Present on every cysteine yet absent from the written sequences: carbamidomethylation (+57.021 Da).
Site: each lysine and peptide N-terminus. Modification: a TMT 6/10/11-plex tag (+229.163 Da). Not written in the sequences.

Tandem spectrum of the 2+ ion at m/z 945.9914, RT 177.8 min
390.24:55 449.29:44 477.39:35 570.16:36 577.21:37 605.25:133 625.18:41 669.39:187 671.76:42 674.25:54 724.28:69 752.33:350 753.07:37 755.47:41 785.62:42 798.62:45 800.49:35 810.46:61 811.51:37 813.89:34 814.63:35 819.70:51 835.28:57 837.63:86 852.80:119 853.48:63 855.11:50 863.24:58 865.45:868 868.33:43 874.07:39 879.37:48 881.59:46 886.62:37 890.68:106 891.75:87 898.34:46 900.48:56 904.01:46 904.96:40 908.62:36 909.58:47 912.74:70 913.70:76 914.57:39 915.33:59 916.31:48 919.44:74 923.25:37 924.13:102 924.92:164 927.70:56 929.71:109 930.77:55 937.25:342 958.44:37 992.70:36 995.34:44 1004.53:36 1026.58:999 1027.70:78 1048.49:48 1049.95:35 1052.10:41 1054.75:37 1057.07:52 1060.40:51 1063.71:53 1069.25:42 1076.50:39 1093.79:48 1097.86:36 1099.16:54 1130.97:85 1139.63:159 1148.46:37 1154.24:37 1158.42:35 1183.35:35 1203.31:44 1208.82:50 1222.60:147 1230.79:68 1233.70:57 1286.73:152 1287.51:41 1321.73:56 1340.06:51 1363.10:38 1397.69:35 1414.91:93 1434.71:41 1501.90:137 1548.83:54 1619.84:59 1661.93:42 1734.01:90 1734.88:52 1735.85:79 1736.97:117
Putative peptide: CSQFIPMEVINAPR
P(correct): 99%
Precursor error: -0.6 ppm
Share of listed intensity explained: 48%
Backbone bonds with an ion: 10 of 13
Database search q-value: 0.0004
Observed mass: 1889.968 Da
Cleavage: one end was not made by the enzyme
Fragment assignments: 390.24 [b(1)], 449.29 [a(2)], 477.39 [b(2)], 605.25 [b(3)], 669.39 [y(6)], 752.33 [b(4)], 865.45 [b(5)], 937.25 [parent-H2O++], 1026.58 [y(9)], 1027.70 [y(9) isotope], 1076.50 [b(7)-NH3], 1139.63 [y(10)], 1222.60 [b(8)], 1286.73 [y(11)], 1321.73 [b(9)], 1414.91 [y(12)], 1434.71 [b(10)], 1501.90 [y(13)], 1548.83 [b(11)], 1619.84 [b(12)]

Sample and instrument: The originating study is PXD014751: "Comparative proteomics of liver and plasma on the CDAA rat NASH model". The sample originates from Rattus norvegicus. Recorded for this sample: strain: Han Wistar (RjHan:WI); time: 12 weeks on diet; diet: CDAA and CSAA animals mixed in one TMT plex. The protein sample was treated with trypsin for digestion. The instrument was Orbitrap Fusion Lumos, and the fragmentation method was CID. The fragment scans are low resolution (about ±0.5 m/z).